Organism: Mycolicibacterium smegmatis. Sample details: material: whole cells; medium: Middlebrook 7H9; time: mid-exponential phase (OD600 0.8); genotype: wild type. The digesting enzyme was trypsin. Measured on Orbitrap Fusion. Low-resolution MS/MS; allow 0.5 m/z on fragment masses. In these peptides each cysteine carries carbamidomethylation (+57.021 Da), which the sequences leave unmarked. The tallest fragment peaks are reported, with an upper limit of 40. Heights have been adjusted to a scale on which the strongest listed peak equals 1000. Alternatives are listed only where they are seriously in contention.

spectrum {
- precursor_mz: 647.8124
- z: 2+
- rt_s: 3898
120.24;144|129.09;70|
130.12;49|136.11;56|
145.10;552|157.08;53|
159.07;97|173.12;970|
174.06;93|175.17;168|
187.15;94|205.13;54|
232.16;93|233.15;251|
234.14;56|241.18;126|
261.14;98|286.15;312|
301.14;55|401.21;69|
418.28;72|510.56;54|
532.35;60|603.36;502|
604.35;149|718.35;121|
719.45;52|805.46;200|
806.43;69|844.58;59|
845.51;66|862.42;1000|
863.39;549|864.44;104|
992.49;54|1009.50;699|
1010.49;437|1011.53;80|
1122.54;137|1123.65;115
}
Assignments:
120.24  F immonium
145.10  a(2)
157.08  y(1)-H2O
159.07  W immonium
173.12  b(2)
175.17  y(1)
232.16  y(2)
286.15  b(3)
401.21  y(3)-NH3
418.28  y(3)
532.35  y(4)
603.36  y(5)
604.35  y(5) iso1
718.35  y(6)
719.45  y(6) iso1
805.46  y(7)
806.43  y(7) iso1
845.51  y(8)-NH3
862.42  y(8)
863.39  y(8) iso1
992.49  y(9)-NH3
1009.50  y(9)
1010.49  y(9) iso1
1122.54  y(10)
1123.65  y(10) iso1
Leading candidate: TALFGSDANWGR, 0.99
Mods: none
Error: +0.0 ppm
Backbone bonds with an ion: 10 of 11
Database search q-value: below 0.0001
Protein's organism: Mycolicibacterium smegmatis
Order not fixed by the main ion series: T1-A2